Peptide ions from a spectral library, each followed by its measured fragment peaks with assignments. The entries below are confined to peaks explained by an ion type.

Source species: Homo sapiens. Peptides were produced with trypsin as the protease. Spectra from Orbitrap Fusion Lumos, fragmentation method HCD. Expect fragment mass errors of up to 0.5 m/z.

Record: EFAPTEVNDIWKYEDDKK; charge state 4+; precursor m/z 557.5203
(159.22; 329) W immonium
(249.24; 384) a2
(275.33; 793) y2
(277.20; 247) b2
(348.26; 147) b3
(390.40; 293) y3
(427.31; 229) b4-H2O
(505.40; 161) y4
(528.44; 200) b5-H2O
(613.18; 437) y9^2
(627.71; 999) y15^3
(634.43; 178) y5
(651.35; 316) y16^3
(670.40; 260) y10^2
(675.43; 294) b6
(727.62; 822) y11^2
(777.21; 539) y12^2
(797.52; 527) y6
(798.50; 272) y6 13C
(841.66; 569) y13^2
(892.25; 436) y14^2
(925.57; 351) y7
(926.59; 200) y7 13C
(1111.71; 346) y8
(1112.66; 197) y8 13C
Conf.: 0.99